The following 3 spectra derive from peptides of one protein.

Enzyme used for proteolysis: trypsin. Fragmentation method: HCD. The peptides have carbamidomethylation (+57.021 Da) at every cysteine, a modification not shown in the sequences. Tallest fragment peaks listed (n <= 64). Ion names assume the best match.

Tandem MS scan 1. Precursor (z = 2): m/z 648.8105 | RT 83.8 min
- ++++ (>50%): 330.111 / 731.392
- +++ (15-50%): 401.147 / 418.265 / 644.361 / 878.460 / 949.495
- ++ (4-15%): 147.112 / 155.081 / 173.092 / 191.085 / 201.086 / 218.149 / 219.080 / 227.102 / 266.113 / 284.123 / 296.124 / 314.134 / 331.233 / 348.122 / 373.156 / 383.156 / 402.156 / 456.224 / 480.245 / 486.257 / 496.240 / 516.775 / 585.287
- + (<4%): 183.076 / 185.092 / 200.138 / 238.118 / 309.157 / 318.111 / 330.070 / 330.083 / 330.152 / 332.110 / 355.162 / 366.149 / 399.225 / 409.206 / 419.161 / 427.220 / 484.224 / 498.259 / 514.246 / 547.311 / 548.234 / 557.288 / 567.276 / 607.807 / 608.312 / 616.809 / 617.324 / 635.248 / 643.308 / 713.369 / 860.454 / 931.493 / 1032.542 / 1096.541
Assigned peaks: y1 = 147.112 | a2 = 173.092 | b2-H2O = 183.076 | int SP = 185.092 | int AM[Oxidation]-CO = 191.085 | y2-H2O = 200.138 | b2 = 201.086 | y2 = 218.149 | int AM[Oxidation] = 219.080 | int PE = 227.102 | b3-CH4SO = 284.123 | int SPE-H2O = 296.124 | int SPE = 314.134 | b3-H2O = 330.111 | y3 = 331.233 | b3 = 348.122 | b4-CH4SO = 355.162 | int M[Oxidation]AF = 366.149 | b4-H2O = 401.147 | y4 = 418.265 | b4 = 419.161 | int PESL = 427.220 | y5 = 547.311 | precursor-CH4SO^2+ = 616.809 | b6-H2O = 635.248 | y6 = 644.361 | y7 = 731.392 | y8-H2O = 860.454 | y8 = 878.460 | y9-H2O = 931.493 | y9 = 949.495 | y10-CH4SO = 1032.542 | y10 = 1096.541
Top candidate: EAM[Oxidation]AFSPESLAK
Confidence: 99%

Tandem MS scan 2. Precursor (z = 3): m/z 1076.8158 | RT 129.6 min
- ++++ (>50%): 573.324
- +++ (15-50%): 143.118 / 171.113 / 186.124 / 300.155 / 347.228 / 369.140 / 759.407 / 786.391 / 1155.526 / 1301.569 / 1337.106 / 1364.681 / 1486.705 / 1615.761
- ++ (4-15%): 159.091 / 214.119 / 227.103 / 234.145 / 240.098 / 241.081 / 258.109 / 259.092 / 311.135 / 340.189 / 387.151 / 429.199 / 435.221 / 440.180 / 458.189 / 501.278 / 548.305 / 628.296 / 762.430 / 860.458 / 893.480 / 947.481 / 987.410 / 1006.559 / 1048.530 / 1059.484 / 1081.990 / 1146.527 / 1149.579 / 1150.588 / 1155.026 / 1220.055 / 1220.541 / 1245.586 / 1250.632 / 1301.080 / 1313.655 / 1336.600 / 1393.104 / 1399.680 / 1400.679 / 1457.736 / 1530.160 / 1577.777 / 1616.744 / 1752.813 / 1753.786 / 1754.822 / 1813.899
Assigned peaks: a2 = 143.118 | imm(W) = 159.091 | b2 = 171.113 | int PE = 227.103 | y2 = 234.145 | int EQ-H2O = 240.098 | int EE-H2O = 241.081 | int EQ = 258.109 | int EE = 259.092 | b3 = 300.155 | int PEL = 340.189 | y3 = 347.228 | int EEQ-H2O = 369.140 | int EEQ = 387.151 | b4 = 429.199 | int YEF = 440.180 | int EEQA = 458.189 | y5 = 573.324 | b6 = 628.296 | y6 = 759.407 | y7 = 860.458 | y8 = 947.481 | y9 = 1048.530 | y10 = 1149.579 | y10 13C = 1150.588 | y19^2+ = 1155.026 | y19^2+ 13C = 1155.526 | y21^2+ = 1301.080 | y22^2+ = 1336.600 | y22^2+ 13C = 1337.106 | y12 = 1399.680 | y12 13C = 1400.679 | y13 = 1486.705 | y14 = 1615.761 | y15 = 1752.813
Top candidate: AVEEQAYEFFDFHESSYTTSTWPELSK
Confidence: 99%

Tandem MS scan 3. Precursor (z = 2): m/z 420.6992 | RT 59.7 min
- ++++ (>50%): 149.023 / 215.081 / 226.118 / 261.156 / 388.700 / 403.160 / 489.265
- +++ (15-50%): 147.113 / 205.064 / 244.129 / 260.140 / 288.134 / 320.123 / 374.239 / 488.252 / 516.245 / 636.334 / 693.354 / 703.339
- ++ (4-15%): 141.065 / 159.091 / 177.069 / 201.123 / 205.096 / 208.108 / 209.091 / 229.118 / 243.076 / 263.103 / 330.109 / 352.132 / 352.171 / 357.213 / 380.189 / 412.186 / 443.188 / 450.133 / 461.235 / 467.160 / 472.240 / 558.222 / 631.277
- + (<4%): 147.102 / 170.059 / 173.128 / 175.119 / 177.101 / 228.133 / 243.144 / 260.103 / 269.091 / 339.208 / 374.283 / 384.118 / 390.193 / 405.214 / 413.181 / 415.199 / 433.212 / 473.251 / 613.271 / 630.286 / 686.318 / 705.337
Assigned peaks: b2-CH4SO = 141.065 | y1 = 147.113 | a2 = 177.069 | b2 = 205.064 | y2-H2O = 243.144 | y2-NH3 = 244.129 | y2 = 261.156 | b3-CH4SO = 288.134 | int GFD = 320.123 | b3 = 352.132 | y3-NH3 = 357.213 | y3 = 374.239 | precursor-CH4SO^2+ = 388.700 | b4-CH4SO = 403.160 | precursor-NH3^2+ = 412.186 | b4 = 467.160 | y4-NH3 = 472.240 | y4 = 489.265 | b5-CH4SO = 516.245 | b6-CH4SO = 630.286 | y5 = 636.334 | y6 = 693.354
Top candidate: M[Oxidation]GFDLNK
Confidence: 99%

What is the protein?
Restriction endonuclease type I HsdR N-terminal domain-containing protein (Bd2673, Q6MJU5, Bdellovibrio bacteriovorus).

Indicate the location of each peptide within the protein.
MGFDLNK (91-97), AVEEQAYEFFDFHESSYTTSTWPELSK (160-186), EAMAFSPESLAK (187-198).

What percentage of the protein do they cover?
Coverage 15% (46/305 residues).